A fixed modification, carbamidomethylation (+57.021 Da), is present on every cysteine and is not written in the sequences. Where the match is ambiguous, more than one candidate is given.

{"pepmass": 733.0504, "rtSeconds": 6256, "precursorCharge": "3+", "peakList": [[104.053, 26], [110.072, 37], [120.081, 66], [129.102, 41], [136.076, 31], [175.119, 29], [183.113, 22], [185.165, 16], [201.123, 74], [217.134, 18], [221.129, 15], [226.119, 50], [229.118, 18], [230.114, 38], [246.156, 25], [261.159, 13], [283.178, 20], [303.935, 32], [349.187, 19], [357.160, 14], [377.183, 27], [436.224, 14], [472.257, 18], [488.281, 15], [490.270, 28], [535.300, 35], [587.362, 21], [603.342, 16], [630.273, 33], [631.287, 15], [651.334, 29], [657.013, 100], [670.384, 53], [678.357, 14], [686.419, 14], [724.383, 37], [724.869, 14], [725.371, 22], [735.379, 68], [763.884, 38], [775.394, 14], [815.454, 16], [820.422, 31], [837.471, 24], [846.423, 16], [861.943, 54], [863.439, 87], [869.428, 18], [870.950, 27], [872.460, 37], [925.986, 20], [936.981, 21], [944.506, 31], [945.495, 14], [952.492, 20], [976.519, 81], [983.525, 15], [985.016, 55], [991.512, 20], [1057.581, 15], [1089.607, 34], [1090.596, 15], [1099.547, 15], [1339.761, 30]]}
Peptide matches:
#1 EVPQMCIPGKIEEVVLEAR (99%)
Elemental formula: C95H161N25O30S2; Calculated mass: 2196.1283 Da; Error: +0.5 ppm; Bond coverage: 10 of 18; Protein: Glycogen debranching enzyme (Agl, F8VPN4); Location: 762-780; Neutral mass: 2196.129 Da; Order not fixed by the main ion series: E1-V2, P3-Q4, M5-I7, P8-K10, L16-E17
Identified fragments:
175.119	y(1)
246.156	y(2)
488.281	y(4)
686.419	y(6)
815.454	y(7)
944.506	y(8)
1057.581	y(9)
1339.761	y(12)
670.384	y(12)++
872.460	y(15)++
985.016	y(17)++
657.013	y(17)+++
229.118	b(2)
846.423	b(15)-H2O++
201.123	a(2)
283.178	int PGK
357.160	int PQM
630.273	int PQMCI
104.053	imm M
Likely also present: TGAFLLQGFIQDR/2 at m/z 733.39, with b(3) 230.114, b(4) 377.183, b(5) 490.270, y(5) 678.357, y(6) 735.379, y(7) 863.439, y(8) 976.519, y(9) 1089.607

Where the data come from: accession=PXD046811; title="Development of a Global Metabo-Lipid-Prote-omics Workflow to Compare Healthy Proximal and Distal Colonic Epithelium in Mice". The sample was taken from Mus musculus. Conditions of this sample: genotype: wild type; health: healthy. Digestion enzyme: trypsin. Mass spectrometer: Q Exactive HF-X. Fragmentation method: HCD.